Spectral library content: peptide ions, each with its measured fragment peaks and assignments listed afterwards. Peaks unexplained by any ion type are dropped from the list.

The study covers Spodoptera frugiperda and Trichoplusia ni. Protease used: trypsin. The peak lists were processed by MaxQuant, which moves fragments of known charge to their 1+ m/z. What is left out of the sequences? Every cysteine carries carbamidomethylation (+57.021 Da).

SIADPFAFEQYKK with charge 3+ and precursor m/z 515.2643
120.081 7 Imm-F
129.102 6 y1-H2O+
130.086 1 y1-NH3+
136.076 3 Imm-Y
147.113 5 y1+
159.077 1 int AD-CO
173.129 81 a2+
185.091 1 int DP-CO
187.072 3 int AD
201.123 15 b2+
213.088 1 int DP
217.134 16 int PF-CO
245.129 9 int PF
275.208 4 y2+
284.126 3 int ADP
292.166 3 int YK
316.166 7 int PFA
405.176 3 int FEQ
431.194 4 int ADPF
438.270 3 y3+
566.331 6 y4+
636.815 5 y10++
695.372 7 y5+
842.440 27 y6+
913.479 48 y7+
1060.550 29 y8+
1157.600 100 y9+
1343.662 9 y11+
Certainty: 99%